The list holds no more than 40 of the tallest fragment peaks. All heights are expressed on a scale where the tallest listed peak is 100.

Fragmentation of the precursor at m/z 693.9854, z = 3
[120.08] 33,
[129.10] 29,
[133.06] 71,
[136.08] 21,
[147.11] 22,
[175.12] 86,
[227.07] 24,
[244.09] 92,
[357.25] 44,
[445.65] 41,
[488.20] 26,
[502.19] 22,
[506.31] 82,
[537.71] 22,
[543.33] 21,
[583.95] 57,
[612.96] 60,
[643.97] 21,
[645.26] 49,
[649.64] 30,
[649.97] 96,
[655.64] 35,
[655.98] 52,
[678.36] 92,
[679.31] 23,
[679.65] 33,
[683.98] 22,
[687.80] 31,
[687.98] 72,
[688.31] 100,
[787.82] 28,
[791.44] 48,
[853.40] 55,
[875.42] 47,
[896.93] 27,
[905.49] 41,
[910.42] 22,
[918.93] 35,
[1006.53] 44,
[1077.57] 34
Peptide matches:
- DQSPASHEIATNLGDFALR plus a calcium ion in place of two protons (+37.947 Da), site not determined: 45%
- DQSPASHEIATNLGDFAIR, carrying a calcium ion in place of two protons (+37.947 Da) at an undetermined site: 45%
I/L variants: identical fragment masses.
Precursor neutral mass: 2078.934 Da
Peak identities (best match): precursor-NH3^3 = 688.31 | y6 = 678.36 | b2 = 244.09 | y1 = 175.12 | y4 = 506.31 | precursor-H2O^3 = 687.98 | y17^3 = 612.96 | y16^3 = 583.95 | y18^3 13C = 655.98 | b12^2 = 645.26 | y7 = 791.44 | y16^2 = 875.42 | y9 = 1006.53 | y8 = 905.49 | b8^2 = 445.65 | y18^3 = 655.64 | y17^2 = 918.93 | y10 = 1077.57 | imm. F = 120.08 | b15^2 = 787.82 | b2-NH3 = 227.07 | y17-NH3^2 = 910.42 | b10^2 = 537.71 | b9^2 = 502.19

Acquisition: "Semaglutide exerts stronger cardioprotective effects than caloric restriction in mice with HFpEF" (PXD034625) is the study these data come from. The biological material was derived from Mus musculus. Sample conditions: material: blood plasma. Digested with trypsin. The method of fragmentation was HCD.